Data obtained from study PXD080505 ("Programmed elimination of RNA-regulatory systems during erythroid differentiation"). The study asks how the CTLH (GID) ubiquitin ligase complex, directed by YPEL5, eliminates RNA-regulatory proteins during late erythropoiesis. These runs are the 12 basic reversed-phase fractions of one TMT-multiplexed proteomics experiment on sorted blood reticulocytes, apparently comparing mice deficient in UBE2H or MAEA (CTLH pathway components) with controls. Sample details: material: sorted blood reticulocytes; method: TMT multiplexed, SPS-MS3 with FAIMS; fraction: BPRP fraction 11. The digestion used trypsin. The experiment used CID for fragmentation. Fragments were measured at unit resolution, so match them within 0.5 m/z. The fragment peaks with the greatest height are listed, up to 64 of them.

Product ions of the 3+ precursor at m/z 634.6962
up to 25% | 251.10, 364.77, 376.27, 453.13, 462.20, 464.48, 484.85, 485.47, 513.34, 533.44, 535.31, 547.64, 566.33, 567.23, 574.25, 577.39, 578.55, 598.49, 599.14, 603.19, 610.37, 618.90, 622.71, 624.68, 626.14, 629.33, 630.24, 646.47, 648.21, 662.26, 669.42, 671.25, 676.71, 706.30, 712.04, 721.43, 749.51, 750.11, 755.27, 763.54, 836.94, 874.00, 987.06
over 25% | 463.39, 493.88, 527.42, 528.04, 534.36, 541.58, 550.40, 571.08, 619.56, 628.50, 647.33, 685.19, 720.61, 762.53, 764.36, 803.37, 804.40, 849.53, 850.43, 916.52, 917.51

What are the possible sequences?
(+229.16)-SIFPEIHSDLASK(+229.16) (very strong, 99%)

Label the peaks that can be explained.
376.27: y1; 463.39: y2; 464.48: y2 isotope; 484.85: y7-18^2; 493.88: y7^2; 527.42: b7^2; 534.36: y3; 535.31: y3 isotope; 550.40: y8^2; 571.08: b8^2; 577.39: b3; 578.55: b3 isotope; 619.56: b9-18^2; 628.50: b9^2; 646.47: a4; 647.33: y4; 648.21: y4 isotope; 685.19: b10^2; 720.61: b11^2; 762.53: y5; 763.54: y5 isotope; 764.36: b12^2; 803.37: b5; 804.40: b5 isotope; 849.53: y6; 850.43: y6 isotope; 916.52: b6; 917.51: b6 isotope

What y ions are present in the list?
y1, y2, y3, y4, y5, y6, y7 and y8.

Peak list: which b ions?
b3, b5, b6, b7, b8, b9, b10, b11 and b12.